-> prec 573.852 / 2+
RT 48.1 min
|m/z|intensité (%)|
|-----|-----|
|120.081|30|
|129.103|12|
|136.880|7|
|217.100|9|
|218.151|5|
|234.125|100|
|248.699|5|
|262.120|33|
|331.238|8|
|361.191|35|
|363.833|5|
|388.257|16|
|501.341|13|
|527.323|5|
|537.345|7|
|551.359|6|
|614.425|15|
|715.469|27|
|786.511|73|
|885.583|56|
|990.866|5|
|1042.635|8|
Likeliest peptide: NFVATILGLAK
Match probability: 0.99
Modifications: none | Formula: C54H91N13O14 | Theoretical neutral mass: 1145.6808 Da | Intensity explained: 88% | Cleavages seen: 8 of 10 | Protein match: dTDP-4-dehydrorhamnose reductase (rfbD, A0A4P6HS07)
Annotated peaks:
immonium F	120.08
y_1-H2O	129.10
y_2	218.15
a_2	234.13
b_2	262.12
y_3	331.24
b_3	361.19
y_4	388.26
y_5	501.34
y_6	614.43
y_7	715.47
y_8	786.51
y_9	885.58

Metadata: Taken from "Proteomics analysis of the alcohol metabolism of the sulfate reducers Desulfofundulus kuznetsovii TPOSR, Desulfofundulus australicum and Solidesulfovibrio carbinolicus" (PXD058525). Sample details: material: cells; genotype: wild type; treatment: electron donor: methanol; dose: 20 mM; medium: sulfate basal medium with cobalt and vitamin B12; time: mid-exponential phase. The proteins were cleaved with trypsin. The instrument was Orbitrap Exploris 480, and the fragmentation method was HCD.